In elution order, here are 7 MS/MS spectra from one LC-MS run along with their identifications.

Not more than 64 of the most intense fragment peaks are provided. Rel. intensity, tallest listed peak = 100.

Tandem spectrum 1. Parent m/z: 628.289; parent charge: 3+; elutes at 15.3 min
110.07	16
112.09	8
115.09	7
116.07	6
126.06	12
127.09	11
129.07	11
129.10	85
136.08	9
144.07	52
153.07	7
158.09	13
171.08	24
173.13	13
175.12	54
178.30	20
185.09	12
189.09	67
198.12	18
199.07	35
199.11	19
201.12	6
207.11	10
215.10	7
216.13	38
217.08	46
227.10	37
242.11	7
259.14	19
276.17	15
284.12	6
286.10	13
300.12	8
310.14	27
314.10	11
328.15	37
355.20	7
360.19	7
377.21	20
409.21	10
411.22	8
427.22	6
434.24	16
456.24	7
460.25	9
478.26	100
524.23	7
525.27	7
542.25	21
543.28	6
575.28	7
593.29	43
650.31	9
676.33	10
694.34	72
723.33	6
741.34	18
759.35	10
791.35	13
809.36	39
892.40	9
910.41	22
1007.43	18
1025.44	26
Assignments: {"y1+ +R": 175.12, "y2+ +T": 276.17, "y3+ +T": 377.21, "y4+ +T": 478.26, "y5+ +D": 593.29, "y6+ +T": 694.34, "y7+ +D": 809.36, "y8+ +T": 910.41, "y9+ +D": 1025.44, "b2+ +DT": 217.08, "b7+": 759.35, "y1-NH3+": 158.09, "y2-NH3+": 259.14, "y3-NH3+": 360.19, "y4-H2O+": 460.25, "y5-H2O+": 575.28, "y6-H2O+": 676.33, "y7-H2O+": 791.35, "y8-H2O+": 892.40, "y9-H2O+": 1007.43, "b2-H2O+": 199.07, "b3-H2O+": 286.10, "b7-H2O+": 741.34, "a2+": 189.09, "TV-CO internal": 173.13, "SK-H2O internal": 198.12, "PE-CO internal": 199.11, "TV internal": 201.12, "VD internal": 215.10, "SK internal": 216.13, "PE internal": 227.10, "PET-H2O internal": 310.14, "PET internal": 328.15, "KPE internal": 355.20, "PETV internal": 427.22, "KPET internal": 456.24, "PETVD internal": 542.25, "immonium R-NH3": 112.09}
Candidate: DTSKPETVDTDTDTTTR [99%]
Modified residues: none | Protein match: Calponin-homology (CH) domain-containing protein (O3P69_019218, A0AAW0SWZ8) | Neutral mass: 1881.845 Da | Stretches of unproven order: D1-T2, S3-T7

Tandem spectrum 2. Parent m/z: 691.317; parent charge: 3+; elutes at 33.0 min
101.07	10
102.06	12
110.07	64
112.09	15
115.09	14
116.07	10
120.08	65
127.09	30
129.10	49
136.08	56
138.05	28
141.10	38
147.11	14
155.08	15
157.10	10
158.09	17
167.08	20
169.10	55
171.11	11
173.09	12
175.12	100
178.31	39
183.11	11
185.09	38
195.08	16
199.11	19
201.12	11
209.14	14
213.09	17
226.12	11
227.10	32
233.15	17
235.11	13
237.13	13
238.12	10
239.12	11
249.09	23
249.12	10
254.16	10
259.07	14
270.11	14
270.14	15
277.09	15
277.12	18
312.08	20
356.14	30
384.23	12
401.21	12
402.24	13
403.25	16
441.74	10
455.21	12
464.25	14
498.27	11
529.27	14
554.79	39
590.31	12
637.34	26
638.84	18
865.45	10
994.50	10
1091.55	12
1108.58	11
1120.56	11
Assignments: {"y1+ +R": 175.12, "y3+ +PE": 401.21, "y7++": 441.74, "y9+ +PE": 1108.58, "y9++": 554.79, "y10++ +A": 590.31, "y11++ +P": 638.84, "b2+ +M[+15.9949]E": 277.09, "y1-NH3+": 158.09, "y5-NH3+": 637.34, "y7-NH3+": 865.45, "y8-NH3+": 994.50, "y9-NH3+": 1091.55, "b2-CH4SO+": 213.09, "b2-H2O+": 259.07, "b3-CH4SO+": 270.11, "a2+": 249.09, "PEE internal": 356.14, "PEEV internal": 455.21, "immonium E": 102.06, "immonium R-NH3": 112.09, "immonium F": 120.08}
Candidate: M[+15.9949]EGDFEAPAPEEVPRPER [90%]
Modified residues: oxidation on M1 | Protein match: Titin-like (O3P69_009309, A0AAW0TA07) | Neutral mass: 2070.929 Da | Stretches of unproven order: M1-E2, G3-A7, P10-E11, E12-R15, P16-E17

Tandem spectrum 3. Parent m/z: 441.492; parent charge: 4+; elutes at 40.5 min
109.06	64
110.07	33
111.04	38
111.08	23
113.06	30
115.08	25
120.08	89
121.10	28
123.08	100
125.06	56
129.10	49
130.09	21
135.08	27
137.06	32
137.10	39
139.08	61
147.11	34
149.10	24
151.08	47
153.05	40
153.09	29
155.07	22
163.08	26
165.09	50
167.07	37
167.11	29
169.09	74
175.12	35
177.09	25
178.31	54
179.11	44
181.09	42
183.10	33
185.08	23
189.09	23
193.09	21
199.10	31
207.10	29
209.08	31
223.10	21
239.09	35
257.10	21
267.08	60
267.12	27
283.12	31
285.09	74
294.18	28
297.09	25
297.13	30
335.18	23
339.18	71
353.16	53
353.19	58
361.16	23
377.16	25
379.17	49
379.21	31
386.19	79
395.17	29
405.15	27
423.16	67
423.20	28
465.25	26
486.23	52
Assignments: {"y1+ +K": 147.11, "y2+ +F": 294.18, "y4+ +GN": 465.25, "b4+": 486.23, "b6++ +ER": 386.19, "y1-H2O+": 129.10, "y1-NH3+": 130.09, "b2-NH3++": 120.08, "b3-H2O+": 353.19}
Candidate: RVDDERIITSLGNFK [90%]
Modified residues: none | Protein match: Tyrosinase copper-binding domain-containing protein (O3P69_015327, A0AAW0T3R8) | Neutral mass: 1761.939 Da | Stretches of unproven order: R1-D4, E5-R6, I7-L11, G12-N13

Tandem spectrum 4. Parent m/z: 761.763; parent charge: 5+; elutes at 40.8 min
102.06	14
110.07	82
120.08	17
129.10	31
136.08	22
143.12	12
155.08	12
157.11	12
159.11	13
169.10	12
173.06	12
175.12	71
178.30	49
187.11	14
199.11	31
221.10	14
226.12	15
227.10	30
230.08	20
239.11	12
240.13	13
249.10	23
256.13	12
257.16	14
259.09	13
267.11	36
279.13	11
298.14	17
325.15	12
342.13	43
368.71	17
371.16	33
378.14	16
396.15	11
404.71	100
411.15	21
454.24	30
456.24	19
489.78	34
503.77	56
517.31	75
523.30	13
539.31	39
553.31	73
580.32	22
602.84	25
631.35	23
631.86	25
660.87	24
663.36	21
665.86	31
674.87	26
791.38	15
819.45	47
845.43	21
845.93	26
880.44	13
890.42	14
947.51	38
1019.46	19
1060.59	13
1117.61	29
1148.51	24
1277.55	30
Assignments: {"y1+ +R": 175.12, "y5+": 517.31, "y8+ +EED": 890.42, "y9+ +E": 1019.46, "y10+ +E": 1148.51, "y11+ +E": 1277.55, "b7++": 404.71, "b8++ +V": 454.24, "b9++ +V": 503.77, "b10++ +V": 553.31, "b11++ +V": 602.84, "b12++ +G": 631.35, "b13++ +S": 674.87, "b16++ +PED": 845.43, "y1-H2O+": 157.11, "y2-NH3+": 257.16, "b7-NH3+": 791.38, "b13-H2O++": 665.86, "b17-NH3++": 880.44, "PG internal": 155.08, "SV-CO internal": 159.11, "SV-H2O internal": 169.10, "DG internal": 173.06, "SV internal": 187.11, "PE-CO internal": 199.11, "PE internal": 227.10, "EH-CO internal": 239.11, "EH-H2O internal": 249.10, "EE internal": 259.09, "EH internal": 267.11, "PED internal": 342.13, "GSPE internal": 371.16, "EEH-H2O internal": 378.14, "EEH internal": 396.15, "immonium E": 102.06, "immonium H": 110.07, "b12++ iso1": 631.86, "b16++ iso1": 845.93}
Candidate: RPGRPEDVVVVGSPEDSVVSAEEHEEEEEDGSVVR [90%]
Modified residues: none | Protein match: Calponin-homology (CH) domain-containing protein (O3P69_019218, A0AAW0SWZ8) | Neutral mass: 3803.779 Da | Stretches of unproven order: R1-D7, P14-D16, S17-H24, E28-D30, G31-V34

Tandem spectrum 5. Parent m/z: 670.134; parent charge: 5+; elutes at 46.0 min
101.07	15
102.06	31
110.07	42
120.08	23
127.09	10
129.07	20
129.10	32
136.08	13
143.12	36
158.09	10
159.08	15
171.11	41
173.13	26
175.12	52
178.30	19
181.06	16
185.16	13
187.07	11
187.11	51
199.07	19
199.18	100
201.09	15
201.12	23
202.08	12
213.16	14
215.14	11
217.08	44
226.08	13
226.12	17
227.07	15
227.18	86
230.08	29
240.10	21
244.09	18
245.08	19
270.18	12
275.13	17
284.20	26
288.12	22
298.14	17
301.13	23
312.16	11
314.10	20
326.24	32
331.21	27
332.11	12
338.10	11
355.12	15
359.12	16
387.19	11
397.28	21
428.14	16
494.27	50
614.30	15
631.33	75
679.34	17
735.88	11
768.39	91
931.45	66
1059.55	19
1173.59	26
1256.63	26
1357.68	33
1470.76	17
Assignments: {"y1+ +R": 175.12, "y3+ +GV": 331.21, "y4+ +Y": 494.27, "y5+ +H": 631.33, "y6+ +H": 768.39, "y7+ +Y": 931.45, "y8+ +K": 1059.55, "y9+ +N": 1173.59, "b2+ +LL": 227.18, "b3+ +V": 326.24, "b4+ +A": 397.28, "y1-NH3+": 158.09, "y5-NH3+": 614.30, "y10-CH4SO+": 1256.63, "y11-CH4SO+": 1357.68, "y12-CH4SO+": 1470.76, "a2+": 199.18, "VA-CO internal": 143.12, "DA-CO internal": 159.08, "VA internal": 171.11, "VT-CO internal": 173.13, "LV-CO internal": 185.16, "DA internal": 187.07, "TD-H2O internal": 199.07, "AE internal": 201.09, "VT internal": 201.12, "ND-CO internal": 202.08, "LV internal": 213.16, "IT internal": 215.14, "TD internal": 217.08, "DE-H2O internal": 227.07, "ND internal": 230.08, "QD internal": 244.09, "DE internal": 245.08, "VAV internal": 270.18, "HH internal": 275.13, "LVA internal": 284.20, "TDA internal": 288.12, "YH internal": 301.13, "DES-H2O internal": 314.10, "DES internal": 332.11, "NDE internal": 359.12, "AVTD internal": 387.19, "immonium Q": 101.07, "immonium E": 102.06, "immonium H": 110.07, "immonium Y": 136.08}
Candidate: LLVAVTDAEQDVNDESIITM[+15.9949]NKYHHYGVR [90%]
Modified residues: oxidation on M20 | Protein match: Cryptocyanin (O3P69_003807, A0AAW0UFM7) | Neutral mass: 3345.634 Da | Stretches of unproven order: V5-M20, G27-V28

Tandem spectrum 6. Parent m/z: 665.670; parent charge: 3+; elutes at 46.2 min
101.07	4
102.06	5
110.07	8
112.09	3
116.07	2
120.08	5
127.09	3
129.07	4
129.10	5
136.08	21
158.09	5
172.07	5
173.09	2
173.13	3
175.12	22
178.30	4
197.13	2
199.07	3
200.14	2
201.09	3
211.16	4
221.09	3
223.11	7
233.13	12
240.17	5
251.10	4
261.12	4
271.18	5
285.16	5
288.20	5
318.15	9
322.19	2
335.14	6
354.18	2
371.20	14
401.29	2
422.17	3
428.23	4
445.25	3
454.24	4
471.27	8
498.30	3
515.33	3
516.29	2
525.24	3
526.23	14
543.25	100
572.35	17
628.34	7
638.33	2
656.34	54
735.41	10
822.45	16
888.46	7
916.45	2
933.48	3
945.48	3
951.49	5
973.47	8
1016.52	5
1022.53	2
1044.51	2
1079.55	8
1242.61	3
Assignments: {"y1+ +R": 175.12, "y2+ +L": 288.20, "y3+ +I": 401.29, "y4+ +N": 515.33, "y5+ +G": 572.35, "y6+ +Y": 735.41, "y7+ +S": 822.45, "y8+ +E": 951.49, "y9+ +A": 1022.53, "y10+ +G": 1079.55, "y11+ +Y": 1242.61, "b3+ +RVD": 371.20, "b4+ +G": 428.23, "b5+ +D": 543.25, "b6+ +L": 656.34, "b8+ +PY": 916.45, "b9+ +G": 973.47, "b10+ +A": 1044.51, "y1-NH3+": 158.09, "y2-NH3+": 271.18, "y4-NH3+": 498.30, "y8-H2O+": 933.48, "b2-NH3++": 120.08, "b3-NH3+": 354.18, "b5-H2O+": 525.24, "b5-NH3+": 526.23, "b6-H2O+": 638.33, "a6+": 628.34, "a8+": 888.46, "a9+": 945.48, "a10+": 1016.52, "GA-CO internal": 101.07, "GA internal": 129.07, "GN internal": 172.07, "AE-CO internal": 173.09, "AE internal": 201.09, "YG internal": 221.09, "SY-CO internal": 223.11, "PY-CO internal": 233.13, "SY internal": 251.10, "PY internal": 261.12, "GNI internal": 285.16, "PYG internal": 318.15, "YGN internal": 335.14, "SYGN internal": 422.17, "immonium E": 102.06, "immonium R-NH3": 112.09, "immonium Y": 136.08}
Candidate: RVDGDLPYGAESYGNILR [99%]
Modified residues: none | Protein match: Basement membrane-specific heparan sulfate proteoglycan core protein (O3P69_003490, A0AAW0UMJ9) | Neutral mass: 1993.988 Da | Stretches of unproven order: R1-D3

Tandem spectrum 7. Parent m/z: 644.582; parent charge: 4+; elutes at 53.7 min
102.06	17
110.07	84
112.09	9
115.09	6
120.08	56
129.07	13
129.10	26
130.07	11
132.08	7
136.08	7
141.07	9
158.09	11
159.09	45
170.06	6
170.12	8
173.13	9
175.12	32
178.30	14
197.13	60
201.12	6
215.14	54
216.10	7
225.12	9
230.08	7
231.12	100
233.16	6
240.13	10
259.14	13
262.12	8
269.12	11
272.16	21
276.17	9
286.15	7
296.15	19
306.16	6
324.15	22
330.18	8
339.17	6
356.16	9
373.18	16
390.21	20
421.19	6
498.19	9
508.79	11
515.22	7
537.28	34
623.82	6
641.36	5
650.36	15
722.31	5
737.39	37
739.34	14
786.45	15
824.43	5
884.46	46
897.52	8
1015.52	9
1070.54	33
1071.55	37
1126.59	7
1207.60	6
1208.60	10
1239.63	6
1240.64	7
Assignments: {"y1+ +R": 175.12, "y2+ +T": 276.17, "y3+ +N": 390.21, "y4+ +F": 537.28, "y5+ +L": 650.36, "y6+ +S": 737.39, "y7+ +F": 884.46, "y8+ +W": 1070.54, "y9+ +H": 1207.60, "y1-NH3+": 158.09, "y2-NH3+": 259.14, "y3-NH3+": 373.18, "b2-H2O+": 225.12, "b3-H2O+": 339.17, "b6-H2O+": 739.34, "a1+": 102.06, "a2+": 215.14, "SL-CO internal": 173.13, "SL internal": 201.12, "NT internal": 216.10, "ND internal": 230.08, "FN internal": 262.12, "ER internal": 286.15, "HW-CO internal": 296.15, "HW internal": 324.15, "WFS internal": 421.19, "NDER internal": 515.22, "immonium H": 110.07, "immonium R-NH3": 112.09, "immonium F": 120.08, "immonium W": 159.09, "y8+ iso1": 1071.55}
Candidate: ELNDERLLEQKHWFSLFNTR [99%]
Modified residues: none | Neutral mass: 2574.299 Da | Stretches of unproven order: E1-K11

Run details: Source species: Scylla paramamosain. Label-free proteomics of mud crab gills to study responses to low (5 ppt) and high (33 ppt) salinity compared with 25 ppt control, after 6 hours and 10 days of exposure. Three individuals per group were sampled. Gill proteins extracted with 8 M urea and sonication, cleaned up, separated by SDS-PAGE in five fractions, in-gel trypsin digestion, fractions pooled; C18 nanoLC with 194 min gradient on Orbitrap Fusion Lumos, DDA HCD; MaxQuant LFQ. Enzyme used for proteolysis: trypsin. Setup: Orbitrap Fusion Lumos, HCD.